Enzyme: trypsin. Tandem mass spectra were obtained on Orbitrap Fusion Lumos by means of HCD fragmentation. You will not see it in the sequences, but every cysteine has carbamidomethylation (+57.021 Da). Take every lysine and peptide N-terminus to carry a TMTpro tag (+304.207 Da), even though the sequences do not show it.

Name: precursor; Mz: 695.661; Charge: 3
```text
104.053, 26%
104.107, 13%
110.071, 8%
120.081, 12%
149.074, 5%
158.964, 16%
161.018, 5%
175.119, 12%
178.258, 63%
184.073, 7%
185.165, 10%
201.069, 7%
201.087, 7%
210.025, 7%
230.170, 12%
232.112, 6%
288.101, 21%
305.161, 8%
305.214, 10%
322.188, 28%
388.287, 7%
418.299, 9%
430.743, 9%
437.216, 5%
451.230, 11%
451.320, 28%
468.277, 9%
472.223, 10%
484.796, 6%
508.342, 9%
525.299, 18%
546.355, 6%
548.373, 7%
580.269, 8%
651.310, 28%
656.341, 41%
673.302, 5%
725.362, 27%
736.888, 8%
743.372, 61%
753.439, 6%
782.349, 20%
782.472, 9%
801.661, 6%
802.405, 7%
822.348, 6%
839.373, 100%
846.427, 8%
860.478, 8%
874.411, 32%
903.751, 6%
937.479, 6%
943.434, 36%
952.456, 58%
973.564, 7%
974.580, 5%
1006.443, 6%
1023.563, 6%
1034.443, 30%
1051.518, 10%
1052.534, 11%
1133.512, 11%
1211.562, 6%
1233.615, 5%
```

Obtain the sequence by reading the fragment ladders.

The uncharged mass of the precursor at m/z 695.661 (3+) is 2083.961 Da.

y ions: C-terminus first, starting mass water plus a proton (19.018):
y1 175.119: +156.101 = R
y2 322.188: +147.069 = F
y3 451.230: +129.042 = E
y4 580.269: +129.039 = E
y5 651.310: +71.041 = A
y6 782.349: +131.039 = M
y7 839.373: +57.024 = G
y8 952.456: +113.083 = L/I
y9 1051.518: +99.062 = V
y10 1211.562: +160.044 = C(+57.02)
The last y ion falls 873.41 short of MH+, which corresponds to a gap that this step does not resolve

Here is the b series, read from the N-terminus and starting from a proton (1.007):
b1 468.277: +467.270 = Y with the terminal +304.21
b2 525.299: +57.022 = G
b3 656.341: +131.042 = M
b4 743.372: +87.031 = S
b5 874.411: +131.039 = M
b6 1034.443: +160.032 = C(+57.02)
b7 1133.512: +99.069 = V

This spectrum was matched to YGMSMCVLGMAEEFR, which has a computed mass of 2083.952 Da. These steps cannot tell L from I.

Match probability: 99%
Peak labels: {"y7": 839.373, "b4": 743.372, "y8": 952.456, "b3": 656.341, "b5": 874.411, "b6": 1034.443, "y5": 651.310, "y2": 322.188, "b4-H2O": 725.362, "imm M": 104.053, "y6": 782.349, "b2": 525.299, "y1": 175.119, "imm F": 120.081, "b7": 1133.512, "y3": 451.230, "intact tag": 305.214, "y9": 1051.518, "b1": 468.277, "y4": 580.269, "y2-NH3": 305.161, "AE internal": 201.087, "a6": 1006.443, "y10": 1211.562, "y7-NH3": 822.348}